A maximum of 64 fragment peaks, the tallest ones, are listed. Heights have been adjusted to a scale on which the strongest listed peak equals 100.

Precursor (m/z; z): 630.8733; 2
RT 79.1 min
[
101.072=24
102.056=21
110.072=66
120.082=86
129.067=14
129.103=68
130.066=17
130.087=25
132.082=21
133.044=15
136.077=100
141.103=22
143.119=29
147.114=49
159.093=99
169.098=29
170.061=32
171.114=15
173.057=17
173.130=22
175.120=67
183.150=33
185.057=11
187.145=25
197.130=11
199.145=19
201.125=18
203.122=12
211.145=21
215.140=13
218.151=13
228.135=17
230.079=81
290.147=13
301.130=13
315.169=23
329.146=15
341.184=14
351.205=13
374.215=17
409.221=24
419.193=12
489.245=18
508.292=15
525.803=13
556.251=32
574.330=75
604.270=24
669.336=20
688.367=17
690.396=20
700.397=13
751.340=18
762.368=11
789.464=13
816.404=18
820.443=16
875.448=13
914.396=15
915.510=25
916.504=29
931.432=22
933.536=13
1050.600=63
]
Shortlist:
1) LPPGPVILSPDR (90%)
Formula: C58H97N15O16 | Monoisotopic mass: 1259.7238 Da | Cleavages seen: 5 of 11 | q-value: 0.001 | Source protein: Phosphatidate phosphatase (SMP2, Q5ALW4) | Organism: Candida albicans | Neutral mass: 1259.732 Da | Residues whose order the peaks leave open: P3-V6, I7-P10
Fragment assignments:
[
101.072=24 (none)
102.056=21 (none)
110.072=66 (none)
120.082=86 (none)
129.067=14 (none)
129.103=68 (none)
130.066=17 (none)
130.087=25 (none)
132.082=21 (none)
133.044=15 (none)
136.077=100 (none)
141.103=22 (none)
143.119=29 (none)
147.114=49 (none)
159.093=99 (none)
169.098=29 (none)
170.061=32 (none)
171.114=15 (none)
173.057=17 (none)
173.130=22 (none)
175.120=67 (y1)
183.150=33 (a2)
185.057=11 (none)
187.145=25 (none)
197.130=11 (none)
199.145=19 (none)
201.125=18 (none)
203.122=12 (none)
211.145=21 (b2)
215.140=13 (none)
218.151=13 (none)
228.135=17 (none)
230.079=81 (none)
290.147=13 (y2)
301.130=13 (none)
315.169=23 (none)
329.146=15 (none)
341.184=14 (none)
351.205=13 (none)
374.215=17 (none)
409.221=24 (none)
419.193=12 (none)
489.245=18 (none)
508.292=15 (none)
525.803=13 (y10++)
556.251=32 (none)
574.330=75 (y11++)
604.270=24 (none)
669.336=20 (none)
688.367=17 (none)
690.396=20 (none)
700.397=13 (y6)
751.340=18 (none)
762.368=11 (none)
789.464=13 (none)
816.404=18 (none)
820.443=16 (none)
875.448=13 (none)
914.396=15 (none)
915.510=25 (none)
916.504=29 (none)
931.432=22 (none)
933.536=13 (none)
1050.600=63 (y10)
]

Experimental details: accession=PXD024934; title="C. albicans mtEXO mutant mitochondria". The biological source of the sample is Candida albicans. Sample conditions: material: isolated mitochondria; extract: FASP trypsin digest. The protein sample was treated with trypsin for digestion. Fragment spectra were generated by HCD and measured on LTQ Orbitrap Elite.